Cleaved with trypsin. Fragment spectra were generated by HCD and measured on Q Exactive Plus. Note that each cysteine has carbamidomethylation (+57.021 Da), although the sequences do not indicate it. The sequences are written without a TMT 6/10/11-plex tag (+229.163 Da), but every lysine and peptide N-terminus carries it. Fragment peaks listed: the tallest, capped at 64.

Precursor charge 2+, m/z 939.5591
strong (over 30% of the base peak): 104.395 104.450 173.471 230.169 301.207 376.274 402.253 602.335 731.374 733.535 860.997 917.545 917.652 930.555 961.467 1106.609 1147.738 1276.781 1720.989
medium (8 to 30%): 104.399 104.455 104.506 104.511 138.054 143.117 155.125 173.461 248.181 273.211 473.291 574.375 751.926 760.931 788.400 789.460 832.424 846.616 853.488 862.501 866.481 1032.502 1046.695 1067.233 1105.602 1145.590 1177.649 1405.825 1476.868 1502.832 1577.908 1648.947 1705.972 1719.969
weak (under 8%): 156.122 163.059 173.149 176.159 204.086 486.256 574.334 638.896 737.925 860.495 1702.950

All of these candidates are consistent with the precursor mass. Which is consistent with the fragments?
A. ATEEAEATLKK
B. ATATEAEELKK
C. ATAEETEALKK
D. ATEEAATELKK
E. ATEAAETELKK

ATAEETEALKK, choice C. Ion matches (b and y): 15 for A, 15 for B, 24 for C, 15 for D and 15 for E.

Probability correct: 99%
Identified fragments: cleaved tag = 230.169, a1 = 273.211, b1 = 301.207, y1 = 376.274, b2 = 402.253, b3 = 473.291, y6^2+ = 574.375, b4 = 602.335, y7^2+ = 638.896, b5 = 731.374, y2 = 733.535, b10^2+ = 751.926, y10^2+ = 789.460, b6 = 832.424, y3 = 846.616, y4 = 917.652, precursor-H2O^2+ = 930.555, b7 = 961.467, b8 = 1032.502, y5 = 1046.695, b9 = 1145.590, y6 = 1147.738, y7 = 1276.781, y8 = 1405.825, y9 = 1476.868, b10 = 1502.832, y10 = 1577.908